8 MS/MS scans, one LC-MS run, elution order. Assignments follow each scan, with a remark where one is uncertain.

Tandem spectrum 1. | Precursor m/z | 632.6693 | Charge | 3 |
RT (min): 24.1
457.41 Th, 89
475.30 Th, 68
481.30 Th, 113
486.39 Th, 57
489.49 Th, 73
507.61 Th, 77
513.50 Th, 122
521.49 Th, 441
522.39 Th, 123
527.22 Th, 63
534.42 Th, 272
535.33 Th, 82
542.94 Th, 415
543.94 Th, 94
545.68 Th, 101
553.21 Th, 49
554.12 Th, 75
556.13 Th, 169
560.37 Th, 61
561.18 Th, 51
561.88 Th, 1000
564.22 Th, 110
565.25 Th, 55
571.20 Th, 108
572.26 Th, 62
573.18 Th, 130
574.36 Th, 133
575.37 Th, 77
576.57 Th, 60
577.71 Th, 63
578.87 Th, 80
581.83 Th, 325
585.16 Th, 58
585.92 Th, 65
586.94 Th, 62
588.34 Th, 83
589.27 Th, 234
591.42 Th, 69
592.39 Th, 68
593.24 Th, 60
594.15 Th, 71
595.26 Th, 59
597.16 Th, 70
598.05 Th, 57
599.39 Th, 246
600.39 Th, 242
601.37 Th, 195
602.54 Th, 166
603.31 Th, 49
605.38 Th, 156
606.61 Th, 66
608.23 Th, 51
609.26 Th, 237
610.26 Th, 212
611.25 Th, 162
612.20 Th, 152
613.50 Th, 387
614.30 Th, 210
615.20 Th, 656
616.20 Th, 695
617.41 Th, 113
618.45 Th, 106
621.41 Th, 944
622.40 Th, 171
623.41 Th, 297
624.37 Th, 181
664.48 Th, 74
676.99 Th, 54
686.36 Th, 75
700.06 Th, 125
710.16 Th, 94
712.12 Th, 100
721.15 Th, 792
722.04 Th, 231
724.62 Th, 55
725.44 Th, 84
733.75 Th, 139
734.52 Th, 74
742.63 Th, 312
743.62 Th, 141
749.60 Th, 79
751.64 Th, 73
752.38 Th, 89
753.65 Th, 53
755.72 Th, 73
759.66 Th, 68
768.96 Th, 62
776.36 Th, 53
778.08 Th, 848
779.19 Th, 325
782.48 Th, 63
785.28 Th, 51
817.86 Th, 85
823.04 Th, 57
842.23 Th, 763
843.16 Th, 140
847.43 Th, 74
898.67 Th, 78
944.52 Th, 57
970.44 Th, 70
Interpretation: VIKGVEVTVGHEQEEGGK picked at isotope +1 (99%)
Fragment assignments:
561.88  y16+++
778.08  y15++
842.23  y16++
700.06  y13++
817.86  b15++
725.44  b7
970.44  y9
776.36  y7

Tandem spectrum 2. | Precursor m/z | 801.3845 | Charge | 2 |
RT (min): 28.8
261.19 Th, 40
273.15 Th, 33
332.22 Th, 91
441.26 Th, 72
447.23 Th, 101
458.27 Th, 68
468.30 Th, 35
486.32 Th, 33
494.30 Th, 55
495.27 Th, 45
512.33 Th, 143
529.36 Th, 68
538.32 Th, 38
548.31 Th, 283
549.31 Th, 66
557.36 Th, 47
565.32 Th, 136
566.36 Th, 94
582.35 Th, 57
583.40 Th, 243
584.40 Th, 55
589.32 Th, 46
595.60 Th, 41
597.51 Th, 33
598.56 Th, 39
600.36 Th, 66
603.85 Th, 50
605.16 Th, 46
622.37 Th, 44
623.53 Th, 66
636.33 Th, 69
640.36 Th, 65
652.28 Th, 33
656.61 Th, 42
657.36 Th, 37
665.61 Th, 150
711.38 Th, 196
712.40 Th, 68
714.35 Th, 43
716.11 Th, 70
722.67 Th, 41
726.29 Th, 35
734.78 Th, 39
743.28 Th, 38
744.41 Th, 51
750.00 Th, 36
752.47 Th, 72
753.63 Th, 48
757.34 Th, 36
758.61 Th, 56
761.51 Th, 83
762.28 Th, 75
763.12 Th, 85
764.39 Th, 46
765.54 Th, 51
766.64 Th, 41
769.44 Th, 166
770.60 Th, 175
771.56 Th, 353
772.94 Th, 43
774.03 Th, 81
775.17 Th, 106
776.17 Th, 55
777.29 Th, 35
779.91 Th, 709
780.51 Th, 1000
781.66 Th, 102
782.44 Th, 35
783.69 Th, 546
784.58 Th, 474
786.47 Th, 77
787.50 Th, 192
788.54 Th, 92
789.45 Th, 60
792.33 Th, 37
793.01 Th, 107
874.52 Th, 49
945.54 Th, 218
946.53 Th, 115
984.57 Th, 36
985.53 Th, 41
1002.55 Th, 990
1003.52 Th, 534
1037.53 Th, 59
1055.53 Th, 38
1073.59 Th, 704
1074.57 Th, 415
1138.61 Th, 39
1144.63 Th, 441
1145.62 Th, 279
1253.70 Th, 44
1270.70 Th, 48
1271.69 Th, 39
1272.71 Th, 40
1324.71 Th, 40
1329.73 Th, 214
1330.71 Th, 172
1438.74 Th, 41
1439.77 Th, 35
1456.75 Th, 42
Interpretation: [Carbamyl]-KTGQAAGFSYTDANK (85%); else none of these (15%)
Fragment assignments:
1002.55  y9
1073.59  y10
1003.52  y9 M+1
1144.63  y11
1074.57  y10 M+1
548.31  y5
1145.62  y11 M+1
583.40  b6-NH3
945.54  y8
1329.73  y13
711.38  y6
787.50  b8-NH3
1330.71  y13 M+1
665.61  y13++
512.33  b5-NH3
946.53  y8 M+1
447.23  y4
788.54  b8-NH3 M+1
332.22  y3
786.47  b8-H2O
441.26  b4-NH3
458.27  b4
529.36  b5
712.40  y6 M+1
549.31  y5 M+1
600.36  b6
640.36  b7-NH3
1037.53  b10-NH3
582.35  b6-H2O
584.40  b6-NH3 M+1
874.52  b9-NH3
1270.70  b12
1253.70  b12-NH3
1438.74  b14-NH3
985.53  y9-NH3
1272.71  y12
1324.71  b13-NH3
261.19  y2
1138.61  b11-NH3
1271.69  b12 M+1
1055.53  y10-H2O
984.57  y9-H2O
1439.77  b14-NH3 M+1
273.15  b2

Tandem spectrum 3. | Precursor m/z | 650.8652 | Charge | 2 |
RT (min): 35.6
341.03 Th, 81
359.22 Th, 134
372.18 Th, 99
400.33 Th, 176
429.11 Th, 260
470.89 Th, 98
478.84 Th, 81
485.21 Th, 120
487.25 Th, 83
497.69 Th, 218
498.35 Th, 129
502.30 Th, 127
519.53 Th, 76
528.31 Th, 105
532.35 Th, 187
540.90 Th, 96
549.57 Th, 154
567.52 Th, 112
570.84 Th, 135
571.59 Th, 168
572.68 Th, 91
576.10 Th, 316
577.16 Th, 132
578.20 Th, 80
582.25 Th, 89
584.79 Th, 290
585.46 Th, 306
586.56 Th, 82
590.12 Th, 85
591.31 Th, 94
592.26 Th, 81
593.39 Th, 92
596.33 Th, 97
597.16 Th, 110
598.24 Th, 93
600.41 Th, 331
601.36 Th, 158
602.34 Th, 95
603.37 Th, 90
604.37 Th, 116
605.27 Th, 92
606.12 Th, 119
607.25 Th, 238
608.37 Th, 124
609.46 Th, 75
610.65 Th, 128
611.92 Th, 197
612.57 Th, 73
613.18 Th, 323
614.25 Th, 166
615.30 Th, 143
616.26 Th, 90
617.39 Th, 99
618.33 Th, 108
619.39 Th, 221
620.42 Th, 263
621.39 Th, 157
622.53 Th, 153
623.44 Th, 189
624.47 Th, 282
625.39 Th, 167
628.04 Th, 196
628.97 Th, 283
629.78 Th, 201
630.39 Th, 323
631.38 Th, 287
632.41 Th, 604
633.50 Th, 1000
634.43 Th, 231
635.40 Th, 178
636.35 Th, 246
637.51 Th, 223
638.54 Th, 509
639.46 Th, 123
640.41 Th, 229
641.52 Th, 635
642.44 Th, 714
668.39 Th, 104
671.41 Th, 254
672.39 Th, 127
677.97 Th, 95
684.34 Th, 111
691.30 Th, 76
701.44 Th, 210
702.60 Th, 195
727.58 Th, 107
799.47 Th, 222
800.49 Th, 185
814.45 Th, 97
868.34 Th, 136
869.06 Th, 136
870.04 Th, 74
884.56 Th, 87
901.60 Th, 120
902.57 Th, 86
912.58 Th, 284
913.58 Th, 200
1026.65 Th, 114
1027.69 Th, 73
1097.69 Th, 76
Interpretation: GKITSLAQLNAAN (99%)
Fragment assignments:
641.52  parent-H2O++
600.41  b6
630.39  y6
912.58  b9
671.41  b7
799.47  b8
701.44  y7
913.58  b9 M+1
400.33  b4
601.36  b6 M+1
502.30  y5
672.39  b7 M+1
485.21  y5-NH3
1026.65  b10
684.34  y7-NH3
814.45  y8
487.25  b5
1097.69  b11
1027.69  b10 M+1

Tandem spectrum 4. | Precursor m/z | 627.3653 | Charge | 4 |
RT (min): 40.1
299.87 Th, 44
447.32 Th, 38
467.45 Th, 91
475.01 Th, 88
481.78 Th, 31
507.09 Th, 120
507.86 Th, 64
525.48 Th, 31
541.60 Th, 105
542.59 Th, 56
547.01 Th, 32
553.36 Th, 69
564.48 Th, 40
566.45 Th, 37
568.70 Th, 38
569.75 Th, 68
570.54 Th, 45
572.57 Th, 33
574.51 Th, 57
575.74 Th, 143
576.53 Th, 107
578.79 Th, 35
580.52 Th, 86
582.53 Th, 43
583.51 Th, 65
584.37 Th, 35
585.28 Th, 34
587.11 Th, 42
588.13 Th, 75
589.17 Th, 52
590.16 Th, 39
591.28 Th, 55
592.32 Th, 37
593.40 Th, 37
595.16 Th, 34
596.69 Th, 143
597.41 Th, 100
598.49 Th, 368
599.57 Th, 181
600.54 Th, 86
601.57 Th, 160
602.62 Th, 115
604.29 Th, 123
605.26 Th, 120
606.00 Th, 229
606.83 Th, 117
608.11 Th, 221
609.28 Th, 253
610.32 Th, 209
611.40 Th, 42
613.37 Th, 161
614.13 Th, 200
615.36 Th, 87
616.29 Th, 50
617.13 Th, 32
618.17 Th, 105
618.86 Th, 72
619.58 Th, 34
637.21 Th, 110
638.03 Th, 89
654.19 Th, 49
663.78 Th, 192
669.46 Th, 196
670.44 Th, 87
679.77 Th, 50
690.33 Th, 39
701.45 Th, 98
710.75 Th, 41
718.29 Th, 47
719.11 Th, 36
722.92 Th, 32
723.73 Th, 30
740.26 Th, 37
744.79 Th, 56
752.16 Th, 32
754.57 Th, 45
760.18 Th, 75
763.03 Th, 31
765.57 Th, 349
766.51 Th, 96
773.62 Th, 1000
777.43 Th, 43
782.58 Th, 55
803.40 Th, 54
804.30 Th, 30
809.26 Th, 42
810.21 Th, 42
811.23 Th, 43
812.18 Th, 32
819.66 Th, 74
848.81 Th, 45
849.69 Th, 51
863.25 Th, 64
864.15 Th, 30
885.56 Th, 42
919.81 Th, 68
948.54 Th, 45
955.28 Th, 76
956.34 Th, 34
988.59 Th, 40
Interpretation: VLKEFHGAKKPIGLCCIAPVLAAK (99%)
Fragment assignments:
598.49  y6
765.57  y22+++
669.46  y7
599.57  y6 M+1
507.09  b14+++
637.21  b18+++
541.60  b15+++
670.44  y7 M+1
782.58  y8
754.57  b6
885.56  y9
988.59  y10

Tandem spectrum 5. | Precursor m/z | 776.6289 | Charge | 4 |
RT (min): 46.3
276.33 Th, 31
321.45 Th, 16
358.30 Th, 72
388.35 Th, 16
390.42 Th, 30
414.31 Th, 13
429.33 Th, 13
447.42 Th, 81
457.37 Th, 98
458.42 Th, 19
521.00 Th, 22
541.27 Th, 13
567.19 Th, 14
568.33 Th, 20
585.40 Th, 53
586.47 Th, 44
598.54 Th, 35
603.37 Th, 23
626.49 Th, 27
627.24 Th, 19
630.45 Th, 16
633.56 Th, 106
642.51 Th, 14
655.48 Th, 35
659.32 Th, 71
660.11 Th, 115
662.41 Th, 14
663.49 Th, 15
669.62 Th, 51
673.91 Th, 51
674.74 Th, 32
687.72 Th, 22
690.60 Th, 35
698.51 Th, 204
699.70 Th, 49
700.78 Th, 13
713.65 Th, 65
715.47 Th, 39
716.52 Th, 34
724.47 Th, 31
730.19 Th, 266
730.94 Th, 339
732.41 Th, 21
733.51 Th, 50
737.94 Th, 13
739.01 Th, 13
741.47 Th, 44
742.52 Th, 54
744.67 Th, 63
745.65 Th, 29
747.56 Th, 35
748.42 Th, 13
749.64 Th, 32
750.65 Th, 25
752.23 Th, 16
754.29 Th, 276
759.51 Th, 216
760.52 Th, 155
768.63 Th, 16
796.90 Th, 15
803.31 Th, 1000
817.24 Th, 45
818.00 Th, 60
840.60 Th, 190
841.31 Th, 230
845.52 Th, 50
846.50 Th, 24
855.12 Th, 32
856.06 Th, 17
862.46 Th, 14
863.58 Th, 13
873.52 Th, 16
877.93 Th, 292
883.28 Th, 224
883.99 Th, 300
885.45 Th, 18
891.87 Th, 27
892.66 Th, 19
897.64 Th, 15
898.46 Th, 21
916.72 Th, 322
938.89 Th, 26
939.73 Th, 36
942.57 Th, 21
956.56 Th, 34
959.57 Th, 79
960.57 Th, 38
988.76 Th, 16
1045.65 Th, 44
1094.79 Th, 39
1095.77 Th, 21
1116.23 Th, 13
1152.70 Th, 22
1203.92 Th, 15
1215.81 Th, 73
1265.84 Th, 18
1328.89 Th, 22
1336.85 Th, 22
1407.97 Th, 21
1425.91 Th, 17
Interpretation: [Carbamyl]-GGAEVQIFAPDVPQM[Oxidation]HVIDHTKGEPSER (35%); else none of these (65%)
Fragment assignments:
916.72  b9
730.19  y19+++
883.28  y23+++
698.51  b7
840.60  y22+++
457.37  b5
1215.81  b22++
358.30  b4
585.40  b6
845.52  b8
699.70  b7 M+1
1094.79  y19++
846.50  b8 M+1
568.33  b6-NH3
458.42  b5 M+1

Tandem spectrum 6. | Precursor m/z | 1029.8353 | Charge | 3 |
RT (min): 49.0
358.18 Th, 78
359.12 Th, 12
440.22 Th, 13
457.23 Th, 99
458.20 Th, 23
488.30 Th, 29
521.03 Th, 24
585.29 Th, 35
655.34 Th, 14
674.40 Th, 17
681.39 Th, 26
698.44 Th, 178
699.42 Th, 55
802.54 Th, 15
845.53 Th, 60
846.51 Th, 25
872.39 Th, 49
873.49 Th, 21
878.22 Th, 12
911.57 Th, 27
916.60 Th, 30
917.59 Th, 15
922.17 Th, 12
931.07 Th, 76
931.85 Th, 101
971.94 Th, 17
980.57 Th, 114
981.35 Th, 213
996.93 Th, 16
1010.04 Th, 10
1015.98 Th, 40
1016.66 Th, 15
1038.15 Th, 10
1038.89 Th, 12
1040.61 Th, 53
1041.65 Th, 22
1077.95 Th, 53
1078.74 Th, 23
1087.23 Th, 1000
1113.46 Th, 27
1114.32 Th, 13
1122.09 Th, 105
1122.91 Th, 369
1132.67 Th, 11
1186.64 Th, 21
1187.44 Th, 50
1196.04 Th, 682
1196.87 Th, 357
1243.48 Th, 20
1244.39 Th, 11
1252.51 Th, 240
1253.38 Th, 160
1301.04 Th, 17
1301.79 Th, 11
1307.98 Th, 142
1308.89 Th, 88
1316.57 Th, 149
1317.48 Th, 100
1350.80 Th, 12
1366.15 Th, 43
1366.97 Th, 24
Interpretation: [Carbamyl]-GGAEVQIFAPDVPQMHVIDHTKGEPSER (35%); else none of these (65%)
Fragment assignments:
1196.04  y21++
1252.51  y22++
698.44  b7
1316.57  y23++
980.57  y17++
1122.09  y20++
457.23  b5
358.18  b4
931.07  y16++
845.53  b8
699.42  b7 M+1
1040.61  y9
585.29  b6
916.60  b9
488.30  y4
681.39  b7-NH3
846.51  b8 M+1
521.03  y9++
458.20  b5 M+1
1041.65  y9 M+1
1186.64  y21-H2O++
917.59  b9 M+1
359.12  b4 M+1

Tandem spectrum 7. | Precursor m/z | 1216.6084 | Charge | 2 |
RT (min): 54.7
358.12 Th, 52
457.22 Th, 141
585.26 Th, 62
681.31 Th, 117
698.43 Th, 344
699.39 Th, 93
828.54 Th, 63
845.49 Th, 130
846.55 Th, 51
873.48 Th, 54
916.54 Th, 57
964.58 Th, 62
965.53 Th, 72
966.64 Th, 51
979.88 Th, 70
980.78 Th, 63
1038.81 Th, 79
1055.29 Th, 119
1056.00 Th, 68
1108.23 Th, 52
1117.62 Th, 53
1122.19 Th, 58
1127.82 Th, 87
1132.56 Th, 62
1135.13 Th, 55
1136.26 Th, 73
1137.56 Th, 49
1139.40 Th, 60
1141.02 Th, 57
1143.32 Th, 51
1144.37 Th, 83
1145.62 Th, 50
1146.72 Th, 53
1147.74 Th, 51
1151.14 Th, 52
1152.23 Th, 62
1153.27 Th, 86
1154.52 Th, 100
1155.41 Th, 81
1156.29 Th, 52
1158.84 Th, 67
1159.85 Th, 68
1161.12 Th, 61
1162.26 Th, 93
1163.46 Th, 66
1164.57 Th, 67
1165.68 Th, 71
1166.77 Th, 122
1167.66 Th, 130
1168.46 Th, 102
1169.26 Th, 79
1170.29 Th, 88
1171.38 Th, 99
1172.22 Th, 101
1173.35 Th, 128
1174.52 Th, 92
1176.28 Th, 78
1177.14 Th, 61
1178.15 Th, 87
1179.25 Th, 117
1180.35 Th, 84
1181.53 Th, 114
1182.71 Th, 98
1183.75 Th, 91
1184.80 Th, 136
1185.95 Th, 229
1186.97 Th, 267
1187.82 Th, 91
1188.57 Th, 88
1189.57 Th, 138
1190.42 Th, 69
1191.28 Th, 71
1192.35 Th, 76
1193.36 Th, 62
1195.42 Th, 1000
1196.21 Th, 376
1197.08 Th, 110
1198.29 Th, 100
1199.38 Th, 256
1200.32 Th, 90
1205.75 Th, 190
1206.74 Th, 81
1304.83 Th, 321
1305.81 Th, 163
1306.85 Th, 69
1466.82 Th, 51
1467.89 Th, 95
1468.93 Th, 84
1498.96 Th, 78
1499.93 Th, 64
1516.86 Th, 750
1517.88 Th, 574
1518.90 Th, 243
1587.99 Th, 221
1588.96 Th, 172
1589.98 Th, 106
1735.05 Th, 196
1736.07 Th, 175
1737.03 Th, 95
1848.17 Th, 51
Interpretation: [Carbamyl]-GGAEVQIFAPDVPQMHVIDHTK (85%); else none of these (15%)
Fragment assignments:
1516.86  y13
1517.88  y13 M+1
698.43  b7
1304.83  y11
1587.99  y14
1735.05  y15
1205.75  y10
1736.07  y15 M+1
1588.96  y14 M+1
1305.81  y11 M+1
457.22  b5
845.49  b8
1166.77  y21++
681.31  b7-NH3
699.39  b7 M+1
1206.74  y10 M+1
1498.96  y13-H2O
828.54  b8-NH3
585.26  b6
916.54  b9
358.12  b4
846.55  b8 M+1
1848.17  y16

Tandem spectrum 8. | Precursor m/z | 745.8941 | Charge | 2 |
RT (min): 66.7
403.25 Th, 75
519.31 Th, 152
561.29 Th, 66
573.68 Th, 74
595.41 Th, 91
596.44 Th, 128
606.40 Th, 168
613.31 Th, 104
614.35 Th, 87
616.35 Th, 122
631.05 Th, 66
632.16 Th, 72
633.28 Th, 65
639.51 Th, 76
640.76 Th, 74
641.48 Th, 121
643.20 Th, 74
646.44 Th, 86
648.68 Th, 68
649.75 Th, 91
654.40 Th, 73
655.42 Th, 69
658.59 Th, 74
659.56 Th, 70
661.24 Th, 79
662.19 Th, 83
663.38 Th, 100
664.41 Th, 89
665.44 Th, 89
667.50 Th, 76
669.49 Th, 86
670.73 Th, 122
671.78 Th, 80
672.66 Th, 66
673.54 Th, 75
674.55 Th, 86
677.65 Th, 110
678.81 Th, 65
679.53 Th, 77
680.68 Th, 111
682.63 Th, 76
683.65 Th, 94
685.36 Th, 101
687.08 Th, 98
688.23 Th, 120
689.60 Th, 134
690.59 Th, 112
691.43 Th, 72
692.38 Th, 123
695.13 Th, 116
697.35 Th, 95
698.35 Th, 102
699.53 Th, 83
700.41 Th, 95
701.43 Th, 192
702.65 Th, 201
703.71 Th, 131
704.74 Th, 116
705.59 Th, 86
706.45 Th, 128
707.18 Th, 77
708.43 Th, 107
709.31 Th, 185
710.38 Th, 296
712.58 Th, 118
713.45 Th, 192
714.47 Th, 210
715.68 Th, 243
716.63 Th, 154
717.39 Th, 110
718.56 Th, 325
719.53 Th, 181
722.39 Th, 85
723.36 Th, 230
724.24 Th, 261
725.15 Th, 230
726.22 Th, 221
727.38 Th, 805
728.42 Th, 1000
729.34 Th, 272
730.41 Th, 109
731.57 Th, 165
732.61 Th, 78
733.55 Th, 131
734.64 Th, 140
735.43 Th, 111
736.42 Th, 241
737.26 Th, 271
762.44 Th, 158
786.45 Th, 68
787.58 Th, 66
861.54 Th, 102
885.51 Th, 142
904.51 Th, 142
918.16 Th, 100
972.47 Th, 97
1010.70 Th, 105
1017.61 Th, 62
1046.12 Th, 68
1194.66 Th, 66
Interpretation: no peptide assigned

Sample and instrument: Species: Mus musculus. The study characterises GATD3A, an evolutionarily conserved mitochondrial matrix deglycase, and its interaction partners. This dataset holds anti-FLAG co-immunoprecipitations of endogenously FLAG-tagged GATD3A from mouse heart left ventricular mitochondria, in three replicate experiments without a control group. Recorded for this sample: strain: C57BL/6J; material: heart left ventricle mitochondria; genotype: Gatd3a FLAG knock-in (homozygous); extract: anti-FLAG co-immunoprecipitation of GATD3A. Digestion protease: trypsin. The spectra come from Orbitrap Fusion Lumos, and fragmentation was by CID. Low-resolution MS/MS; allow 0.5 m/z on fragment masses.